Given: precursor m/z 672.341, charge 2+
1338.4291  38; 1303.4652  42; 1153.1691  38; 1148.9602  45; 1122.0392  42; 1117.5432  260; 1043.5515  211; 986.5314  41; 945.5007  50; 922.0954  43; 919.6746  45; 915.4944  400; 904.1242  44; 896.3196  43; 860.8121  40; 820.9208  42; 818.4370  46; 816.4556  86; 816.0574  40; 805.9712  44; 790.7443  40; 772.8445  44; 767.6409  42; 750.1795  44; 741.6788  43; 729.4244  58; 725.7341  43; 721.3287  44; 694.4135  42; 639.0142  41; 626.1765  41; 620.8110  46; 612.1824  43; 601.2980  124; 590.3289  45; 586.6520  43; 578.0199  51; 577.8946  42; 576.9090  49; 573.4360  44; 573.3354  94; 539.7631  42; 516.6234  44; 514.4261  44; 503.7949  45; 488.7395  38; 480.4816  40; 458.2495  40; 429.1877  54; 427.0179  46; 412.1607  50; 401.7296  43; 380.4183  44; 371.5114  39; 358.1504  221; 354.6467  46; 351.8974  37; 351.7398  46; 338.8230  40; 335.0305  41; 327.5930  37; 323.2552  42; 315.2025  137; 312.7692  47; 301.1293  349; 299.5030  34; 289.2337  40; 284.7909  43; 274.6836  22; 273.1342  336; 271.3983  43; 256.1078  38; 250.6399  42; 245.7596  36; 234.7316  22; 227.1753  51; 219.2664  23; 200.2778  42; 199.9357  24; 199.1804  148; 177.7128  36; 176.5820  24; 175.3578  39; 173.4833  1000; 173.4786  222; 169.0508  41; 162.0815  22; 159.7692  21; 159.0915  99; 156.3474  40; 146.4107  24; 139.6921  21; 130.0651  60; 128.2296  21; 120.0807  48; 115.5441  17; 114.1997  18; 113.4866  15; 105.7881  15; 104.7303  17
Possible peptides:
1. NWGAPVEFQPAK, probability 99%
PTMs: none | Matched intensity: 31% | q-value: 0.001 | Residues the ladder does not order: N1-W2, V6-E7, F8-Q9, P10-K12
Identified fragments: 120.0807: imm. F, 159.0915: imm. W, 273.1342: a2, 301.1293: b2, 315.2025: y3, 358.1504: b3, 412.1607: b4-NH3, 429.1877: b4, 458.2495: y8^2, 590.3289: y5, 601.2980: int. PVEFQ, 818.4370: y7, 915.4944: y8, 986.5314: y9, 1043.5515: y10

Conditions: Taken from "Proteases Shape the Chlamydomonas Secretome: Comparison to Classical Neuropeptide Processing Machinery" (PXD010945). Origin (species): Chlamydomonas reinhardtii. Digestion: trypsin. Spectra from Orbitrap Fusion, fragmentation method HCD.